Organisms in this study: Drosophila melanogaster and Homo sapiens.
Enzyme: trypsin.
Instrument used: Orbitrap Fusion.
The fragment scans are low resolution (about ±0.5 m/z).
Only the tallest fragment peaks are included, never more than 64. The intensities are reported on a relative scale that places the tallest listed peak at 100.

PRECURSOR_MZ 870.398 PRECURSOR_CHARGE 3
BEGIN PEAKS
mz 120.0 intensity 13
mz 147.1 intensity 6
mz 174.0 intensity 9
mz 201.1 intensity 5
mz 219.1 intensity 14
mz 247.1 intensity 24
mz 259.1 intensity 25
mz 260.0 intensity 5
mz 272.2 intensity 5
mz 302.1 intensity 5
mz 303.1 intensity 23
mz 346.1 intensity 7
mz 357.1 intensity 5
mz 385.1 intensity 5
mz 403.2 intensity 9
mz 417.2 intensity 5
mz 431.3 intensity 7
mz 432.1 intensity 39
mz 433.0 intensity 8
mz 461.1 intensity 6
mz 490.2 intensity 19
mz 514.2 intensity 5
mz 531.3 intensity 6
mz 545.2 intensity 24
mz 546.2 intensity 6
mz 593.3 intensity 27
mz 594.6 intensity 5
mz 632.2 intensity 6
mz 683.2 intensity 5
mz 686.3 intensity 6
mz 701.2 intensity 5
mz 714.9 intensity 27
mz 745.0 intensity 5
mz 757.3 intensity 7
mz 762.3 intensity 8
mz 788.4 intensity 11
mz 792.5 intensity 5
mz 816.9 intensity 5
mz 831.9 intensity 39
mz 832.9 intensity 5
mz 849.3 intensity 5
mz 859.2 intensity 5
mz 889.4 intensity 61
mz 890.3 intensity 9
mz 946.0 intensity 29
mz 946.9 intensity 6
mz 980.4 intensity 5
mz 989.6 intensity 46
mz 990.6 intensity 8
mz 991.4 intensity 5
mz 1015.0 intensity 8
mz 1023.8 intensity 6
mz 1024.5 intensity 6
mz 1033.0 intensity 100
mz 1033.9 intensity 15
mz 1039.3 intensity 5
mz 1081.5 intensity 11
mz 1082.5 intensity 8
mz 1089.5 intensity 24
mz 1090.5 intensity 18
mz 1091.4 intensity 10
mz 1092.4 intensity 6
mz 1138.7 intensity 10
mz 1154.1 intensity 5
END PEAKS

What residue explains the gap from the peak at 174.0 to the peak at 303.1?
The spacing comes out at 129.1. That corresponds to glutamate (E), residue mass 129.0.

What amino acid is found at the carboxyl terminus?
Arginine, R.

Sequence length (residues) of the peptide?
Residue count: 24.

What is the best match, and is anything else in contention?
[Acetyl]-MEEISSLDSFGADSNARPESATPR, 99%

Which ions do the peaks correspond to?
272.2,y2
531.3,y5
757.3,y7
686.3,y13++
714.9,y14++
788.4,y15++
831.9,y16++
889.4,y17++
946.0,y18++
989.6,y19++
1033.0,y20++
1089.5,y21++
1154.1,y22++
174.0,b1
303.1,b2
432.1,b3
545.2,b4
632.2,b5
514.2,y5-NH3
1081.5,y10-NH3
980.4,y19-H2O++
701.2,b6-H2O
593.3,y11++ or y17+++
120.0,Imm-F
433.0,b3 isotope
546.2,b4 isotope
1082.5,y10-NH3 isotope

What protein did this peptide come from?
Without children, isoform B (woc, A8JRE3, Drosophila melanogaster), residues 1 to 24.